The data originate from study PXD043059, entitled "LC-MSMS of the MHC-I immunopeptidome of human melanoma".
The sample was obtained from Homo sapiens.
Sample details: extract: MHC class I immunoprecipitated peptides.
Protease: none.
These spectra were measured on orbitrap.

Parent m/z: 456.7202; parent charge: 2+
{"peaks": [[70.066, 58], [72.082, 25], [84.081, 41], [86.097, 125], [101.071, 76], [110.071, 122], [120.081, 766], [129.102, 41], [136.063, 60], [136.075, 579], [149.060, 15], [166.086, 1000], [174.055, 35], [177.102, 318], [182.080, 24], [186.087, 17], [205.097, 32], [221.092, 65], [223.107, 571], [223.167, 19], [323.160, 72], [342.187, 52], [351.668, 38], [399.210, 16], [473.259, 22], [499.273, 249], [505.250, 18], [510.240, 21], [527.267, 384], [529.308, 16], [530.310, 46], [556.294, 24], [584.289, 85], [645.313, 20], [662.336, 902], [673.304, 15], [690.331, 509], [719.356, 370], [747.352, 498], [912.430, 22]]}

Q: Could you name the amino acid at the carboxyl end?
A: Phenylalanine (F).

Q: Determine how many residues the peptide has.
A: The peptide is 9 residues long.

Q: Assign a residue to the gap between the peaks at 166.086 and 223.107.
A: The observed gap, 57.021, agrees with the residue mass of glycine (G), 57.021.

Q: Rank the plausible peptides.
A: GQRGGAYGF
Certainty: high

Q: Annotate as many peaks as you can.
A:
y1: 166.086
a7: 662.336
imm F: 120.081
imm Y: 136.075
y2: 223.107
b7: 690.331
b8: 747.352
b6: 527.267
a8: 719.356
a6: 499.273
imm Q: 101.071
int YG: 221.092
b3: 342.187
y2-H2O: 205.097
p: 912.430
b6-NH3: 510.240
b2: 186.087
b4: 399.210
b7-NH3: 673.304

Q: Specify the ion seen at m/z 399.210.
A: Peak m/z 399.210 -> b4: the first 4 residues (GQRG), charge 1+.

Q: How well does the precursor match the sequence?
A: We calculate m/z 456.7198, so the error is +1.0 ppm.

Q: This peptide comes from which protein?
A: Disheveled-associated activator of morphogenesis 2 (DAAM2, Q86T65), residues 812 to 820.

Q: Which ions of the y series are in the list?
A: y1 and y2.